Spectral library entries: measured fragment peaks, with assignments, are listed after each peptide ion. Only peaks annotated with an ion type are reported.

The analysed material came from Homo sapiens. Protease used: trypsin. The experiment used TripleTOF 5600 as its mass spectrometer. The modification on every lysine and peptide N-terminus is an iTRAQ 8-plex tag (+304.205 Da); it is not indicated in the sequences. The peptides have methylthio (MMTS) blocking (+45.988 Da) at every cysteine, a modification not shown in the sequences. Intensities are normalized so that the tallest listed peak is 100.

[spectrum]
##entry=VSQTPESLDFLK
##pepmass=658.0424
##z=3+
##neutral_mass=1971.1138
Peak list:
296.126 : 19 internal PES-H2O
314.135 : 14 internal PES
404.280 : 38 b1
451.318 : 100 y1
491.322 : 12 b2
542.243 : 21 internal PESLD
564.399 : 45 y2
601.353 : 9 b3-H2O
626.861 : 9 y8 2+
702.407 : 14 b4-H2O
711.462 : 31 y3
720.429 : 69 b4
826.509 : 26 y4
ID confidence: almost certain, 99%

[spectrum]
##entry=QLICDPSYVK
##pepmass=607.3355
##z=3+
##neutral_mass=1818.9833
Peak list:
136.077 : 90 imm. Y
251.102 : 6 internal SY
405.277 : 12 a1
433.268 : 98 b1
451.315 : 100 y1
518.358 : 16 a2
546.354 : 92 b2
550.386 : 65 y2
631.454 : 6 a3
659.439 : 30 b3
713.442 : 14 y3
800.472 : 10 y4
897.519 : 8 y5
923.461 : 52 b5
1089.522 : 24 b7-H2O
1107.541 : 8 b7
ID confidence: almost certain, 99%